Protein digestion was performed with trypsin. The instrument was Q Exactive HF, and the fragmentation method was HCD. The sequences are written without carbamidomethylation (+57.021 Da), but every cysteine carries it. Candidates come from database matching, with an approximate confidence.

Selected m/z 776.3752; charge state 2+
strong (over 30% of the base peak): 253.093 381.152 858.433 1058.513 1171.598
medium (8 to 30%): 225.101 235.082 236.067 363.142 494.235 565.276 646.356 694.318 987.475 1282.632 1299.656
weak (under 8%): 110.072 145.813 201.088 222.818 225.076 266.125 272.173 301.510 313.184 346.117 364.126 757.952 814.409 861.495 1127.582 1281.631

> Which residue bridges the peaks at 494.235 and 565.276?
They sit 71.041 apart, and that matches alanine (A) (residue mass 71.037).

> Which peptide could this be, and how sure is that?
DHQLAEPDTTATPR
Probability: 99%
Alternative assignments: -

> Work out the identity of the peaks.
y2 +PR = 272.17; y6 = 646.36; y8 +PD = 858.43; y9 +E = 987.48; y10 +A = 1058.51; y11 +L = 1171.60; y12 +Q = 1299.66; b2 +DH = 253.09; b3 +Q = 381.15; b4 +L = 494.24; b5 +A = 565.28; b6 +E = 694.32; y12-NH3 = 1282.63; b2-H2O = 235.08; b3-H2O = 363.14; b3-NH3 = 364.13; a2 = 225.10; internal AE = 201.09; internal HQ = 266.13; H immonium = 110.07

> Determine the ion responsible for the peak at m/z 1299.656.
m/z 1299.656 = y12; the last 12 residues (QLAEPDTTATPR), charge 1+.

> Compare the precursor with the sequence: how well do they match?
The calculated m/z is 776.3735, so the error is +2.2 ppm.